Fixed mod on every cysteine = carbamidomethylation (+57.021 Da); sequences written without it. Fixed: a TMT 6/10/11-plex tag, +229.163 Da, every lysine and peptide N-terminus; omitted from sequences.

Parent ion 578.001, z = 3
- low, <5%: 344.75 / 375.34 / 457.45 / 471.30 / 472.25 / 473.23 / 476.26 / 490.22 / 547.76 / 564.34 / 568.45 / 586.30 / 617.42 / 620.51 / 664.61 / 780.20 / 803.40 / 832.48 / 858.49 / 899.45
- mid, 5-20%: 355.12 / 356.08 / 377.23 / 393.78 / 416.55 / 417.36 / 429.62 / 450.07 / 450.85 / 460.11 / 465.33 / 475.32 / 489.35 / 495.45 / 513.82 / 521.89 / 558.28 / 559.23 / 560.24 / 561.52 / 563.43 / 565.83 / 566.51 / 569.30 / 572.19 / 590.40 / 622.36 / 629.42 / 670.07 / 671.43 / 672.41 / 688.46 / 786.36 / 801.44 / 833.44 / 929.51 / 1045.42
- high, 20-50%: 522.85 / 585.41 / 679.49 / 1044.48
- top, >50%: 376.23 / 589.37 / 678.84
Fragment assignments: [(376.23, "y1"), (475.32, "y2"), (589.37, "y3"), (688.46, "y4"), (803.40, "y5"), (472.25, "b2"), (585.41, "b3"), (672.41, "b4"), (801.44, "b5"), (858.49, "b6"), (929.51, "b7"), (465.33, "b7++"), (1044.48, "b8"), (522.85, "b8++"), (629.42, "b10++"), (678.84, "b11++"), (671.43, "y4-NH3"), (513.82, "b8-H2O++"), (563.43, "b9-H2O++"), (377.23, "y1 iso1"), (476.26, "y2 iso1"), (586.30, "b3 iso1"), (590.40, "y3 iso1"), (1045.42, "b8 iso1")]
Suggested sequence: ELISEGADVNVK
Assignment confidence: 99%
Close rivals: -
Measured neutral mass: 1730.981 Da; Residues the ladder does not order: E1-L2

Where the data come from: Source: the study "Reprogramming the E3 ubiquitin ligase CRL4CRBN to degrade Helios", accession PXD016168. Taxonomy: Homo sapiens. The protease used was trypsin. The mass spectrometer used was Orbitrap Fusion Lumos, with CID as the fragmentation method. MS2 resolution: low (0.5 m/z tolerance).